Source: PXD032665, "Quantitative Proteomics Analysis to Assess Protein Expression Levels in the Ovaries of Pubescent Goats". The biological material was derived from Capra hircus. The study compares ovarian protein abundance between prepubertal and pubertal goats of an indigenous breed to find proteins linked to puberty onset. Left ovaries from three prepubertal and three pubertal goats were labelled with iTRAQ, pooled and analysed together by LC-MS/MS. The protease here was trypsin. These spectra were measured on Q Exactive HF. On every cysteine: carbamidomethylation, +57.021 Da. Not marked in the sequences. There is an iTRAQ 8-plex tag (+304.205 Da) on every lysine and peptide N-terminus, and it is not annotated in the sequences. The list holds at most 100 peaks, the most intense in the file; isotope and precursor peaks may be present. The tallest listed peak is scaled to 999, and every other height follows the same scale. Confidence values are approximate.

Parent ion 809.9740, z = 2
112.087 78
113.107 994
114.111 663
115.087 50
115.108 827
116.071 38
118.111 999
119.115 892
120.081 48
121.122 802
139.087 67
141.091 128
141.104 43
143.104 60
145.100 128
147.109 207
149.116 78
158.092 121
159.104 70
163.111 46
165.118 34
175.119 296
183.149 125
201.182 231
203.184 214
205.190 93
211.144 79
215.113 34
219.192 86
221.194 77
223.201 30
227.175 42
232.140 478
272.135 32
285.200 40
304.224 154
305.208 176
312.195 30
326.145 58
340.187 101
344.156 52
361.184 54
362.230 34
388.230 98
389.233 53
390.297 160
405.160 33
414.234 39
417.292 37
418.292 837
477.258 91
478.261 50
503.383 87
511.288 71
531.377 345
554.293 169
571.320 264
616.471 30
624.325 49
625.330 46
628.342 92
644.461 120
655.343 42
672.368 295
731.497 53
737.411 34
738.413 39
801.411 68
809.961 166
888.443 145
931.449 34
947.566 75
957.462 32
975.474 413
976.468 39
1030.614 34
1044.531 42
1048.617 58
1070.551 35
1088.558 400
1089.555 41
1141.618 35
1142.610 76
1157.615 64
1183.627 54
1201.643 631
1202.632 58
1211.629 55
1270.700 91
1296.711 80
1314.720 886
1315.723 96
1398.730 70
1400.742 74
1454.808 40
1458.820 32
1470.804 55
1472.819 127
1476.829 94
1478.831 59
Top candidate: LLLSSETPIEGR
Certainty: fairly confident, 90%
Modified residues: only the fixed ones
Molecular formula: C64[13C]7H123N18[15N]O23
Precursor mass error: +5.6 ppm
Share of listed intensity explained: 68%
Measured neutral mass: 1617.933 Da
Order not shown by the fragments: P8-I9
Fragment ions:
112.087	imm. R-NH3
113.107	reporter
114.111	reporter
115.108	reporter
118.111	reporter
119.115	reporter
121.122	reporter
158.092	y1-NH3
175.119	y1
183.149	PI-CO internal
211.144	PI internal
215.113	y2-NH3
227.175	LL internal
232.140	y2
312.195	TPI internal
340.187	PIE internal
344.156	y3-NH3
361.184	y3
390.297	a1
405.160	SSET internal
418.292	b1
503.383	a2
531.377	b2
554.293	y5-NH3
571.320	y5
616.471	a3
644.461	b3
655.343	y6-NH3
672.368	y6
731.497	b4
801.411	y7
888.443	y8
947.566	b6
957.462	y9-H2O
975.474	y9
1030.614	b7-H2O
1048.617	b7
1070.551	y10-H2O
1088.558	y10
1089.555	y10 13C
1183.627	y11-H2O
1201.643	y11